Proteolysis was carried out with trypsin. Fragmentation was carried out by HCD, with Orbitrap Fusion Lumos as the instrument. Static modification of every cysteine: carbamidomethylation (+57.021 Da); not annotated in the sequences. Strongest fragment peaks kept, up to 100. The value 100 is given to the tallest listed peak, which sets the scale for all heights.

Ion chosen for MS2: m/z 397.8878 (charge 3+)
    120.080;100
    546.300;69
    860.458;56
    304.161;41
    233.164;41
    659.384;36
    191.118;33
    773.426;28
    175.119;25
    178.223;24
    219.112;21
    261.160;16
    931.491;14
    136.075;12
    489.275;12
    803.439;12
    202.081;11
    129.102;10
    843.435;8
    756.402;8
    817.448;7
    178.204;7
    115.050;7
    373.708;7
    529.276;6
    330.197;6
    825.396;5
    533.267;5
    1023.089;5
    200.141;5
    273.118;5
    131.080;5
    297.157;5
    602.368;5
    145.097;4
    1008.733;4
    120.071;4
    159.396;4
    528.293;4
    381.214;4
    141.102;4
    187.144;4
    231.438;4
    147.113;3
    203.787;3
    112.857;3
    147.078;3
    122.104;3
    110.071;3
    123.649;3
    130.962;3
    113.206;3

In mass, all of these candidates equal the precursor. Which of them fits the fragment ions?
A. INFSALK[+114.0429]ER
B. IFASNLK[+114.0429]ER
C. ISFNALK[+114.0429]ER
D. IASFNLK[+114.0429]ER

Candidate B: IFASNLK[+114.0429]ER. How many b and y ions does each candidate match? 7 for A, 10 for B, 6 for C and 7 for D.

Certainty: 99%
Annotation: {"Imm-F": 120.08, "y3+": 546.30, "y6+": 860.46, "y2+": 304.16, "a2+": 233.16, "y4+": 659.38, "internal FA-CO": 191.12, "y5+": 773.43, "y1+": 175.12, "internal FA": 219.11, "b2+": 261.16, "y7+": 931.49, "internal SN": 202.08, "y6-NH3+": 843.44, "y5-NH3+": 756.40, "y3-NH3+": 529.28, "y4++": 330.20, "b5+": 533.27, "internal ASN": 273.12, "y3-H2O+": 528.29}